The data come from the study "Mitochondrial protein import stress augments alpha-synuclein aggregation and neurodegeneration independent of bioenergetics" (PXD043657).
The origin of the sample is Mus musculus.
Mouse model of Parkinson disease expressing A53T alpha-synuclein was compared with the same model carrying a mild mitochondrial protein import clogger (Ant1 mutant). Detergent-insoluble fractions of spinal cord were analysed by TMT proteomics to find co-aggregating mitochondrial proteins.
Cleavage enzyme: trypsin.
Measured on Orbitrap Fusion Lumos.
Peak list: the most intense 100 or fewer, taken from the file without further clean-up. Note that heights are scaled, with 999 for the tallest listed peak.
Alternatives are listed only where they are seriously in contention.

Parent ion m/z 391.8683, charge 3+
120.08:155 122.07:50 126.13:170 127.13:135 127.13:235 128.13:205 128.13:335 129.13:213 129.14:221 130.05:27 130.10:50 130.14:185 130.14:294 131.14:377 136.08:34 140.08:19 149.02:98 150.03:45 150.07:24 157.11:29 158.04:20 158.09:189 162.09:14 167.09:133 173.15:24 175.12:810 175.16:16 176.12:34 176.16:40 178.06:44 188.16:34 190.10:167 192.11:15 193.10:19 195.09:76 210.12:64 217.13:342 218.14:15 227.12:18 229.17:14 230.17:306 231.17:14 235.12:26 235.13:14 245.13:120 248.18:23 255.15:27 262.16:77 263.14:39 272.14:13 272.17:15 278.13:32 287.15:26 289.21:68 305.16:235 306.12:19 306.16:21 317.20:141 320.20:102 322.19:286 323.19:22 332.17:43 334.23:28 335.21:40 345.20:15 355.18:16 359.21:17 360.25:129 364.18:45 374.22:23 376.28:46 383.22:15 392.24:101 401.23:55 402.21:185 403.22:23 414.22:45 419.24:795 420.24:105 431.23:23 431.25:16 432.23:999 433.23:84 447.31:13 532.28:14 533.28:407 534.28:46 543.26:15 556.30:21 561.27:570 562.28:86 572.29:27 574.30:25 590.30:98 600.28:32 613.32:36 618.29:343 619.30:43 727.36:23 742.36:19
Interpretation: (tmt)-SDEGHPFR
Posterior probability: 99%
Alternative assignments: none
Modifications: a TMT 6/10/11-plex tag on the N-terminus
Formula: C48[13C]4H77N14[15N]O16
Calculated mass: 1172.5777 Da
Precursor error: +4.5 ppm
Bonds covered: 7 of 7
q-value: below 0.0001
From protein: Reticulon-4 (Rtn4, Q99P72)
Species: Mus musculus
Residues whose order the peaks leave open: none
What each peak is: 432.23 b2+, 175.12 y1+, 419.24 y3+, 561.27 b3+, 533.28 a3+, 131.14 reporter, 618.29 b4+, 217.13 internal PF-CO, 128.13 reporter, 230.17 intact tag, 130.14 reporter, 322.19 y2+, 127.13 reporter, 305.16 y2-NH3+, 129.14 reporter, 129.13 reporter, 128.13 reporter, 158.09 y1-NH3+, 130.14 reporter, 402.21 y3-NH3+, 126.13 reporter, 120.08 immonium F, 317.20 b1+, 127.13 reporter, 167.09 internal GH-CO, 245.13 internal PF, 420.24 y3+ 13C, 590.30 a4+, 562.28 b3+ 13C, 433.23 b2+ 13C, 195.09 internal GH, 289.21 a1+, 210.12 y3++, 401.23 y3-H2O+, 534.28 a3+ 13C, 414.22 b2-H2O+, 619.30 b4+ 13C, 613.32 y5+, 176.12 y1+ 13C, 600.28 b4-H2O+, 157.11 y1-H2O+, 235.12 internal HP, 403.22 y3-NH3+ 13C, 323.19 y2+ 13C, 306.16 y2-NH3+ 13C, 556.30 y4+, 742.36 y6+, 543.26 b3-H2O+, 218.14 internal PF-CO 13C, 231.17 intact tag 13C